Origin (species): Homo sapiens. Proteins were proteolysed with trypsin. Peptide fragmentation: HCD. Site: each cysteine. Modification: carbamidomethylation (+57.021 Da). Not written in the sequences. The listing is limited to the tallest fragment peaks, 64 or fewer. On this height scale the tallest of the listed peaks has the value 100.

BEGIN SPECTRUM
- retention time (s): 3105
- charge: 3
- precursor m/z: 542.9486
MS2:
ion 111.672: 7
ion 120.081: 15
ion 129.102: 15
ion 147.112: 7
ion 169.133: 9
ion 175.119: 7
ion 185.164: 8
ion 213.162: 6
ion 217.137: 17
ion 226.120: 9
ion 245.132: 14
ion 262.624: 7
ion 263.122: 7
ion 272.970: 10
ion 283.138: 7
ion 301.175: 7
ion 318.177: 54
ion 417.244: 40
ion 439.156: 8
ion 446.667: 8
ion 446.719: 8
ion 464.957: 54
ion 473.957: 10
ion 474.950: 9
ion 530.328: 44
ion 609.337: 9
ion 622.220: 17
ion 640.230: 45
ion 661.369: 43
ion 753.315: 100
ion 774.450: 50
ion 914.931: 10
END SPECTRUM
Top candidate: DHADSNIVIMLVGNK with an M+1 precursor - 90%
Elemental formula: C69H116N20O23S | Theoretical neutral mass: 1624.8243 Da | Matched intensity: 69% | Bonds covered: 9 of 14 | Observed mass: 1625.824 Da (M+1 peak)
Matched peaks:
  147.112 y1
  318.177 y3
  417.244 y4
  530.328 y5
  661.369 y6
  774.450 y7
  439.156 b4
  640.230 b6
  753.315 b7
  129.102 y1-H2O
  622.220 b6-H2O
  217.137 IM-CO internal
  245.132 IM internal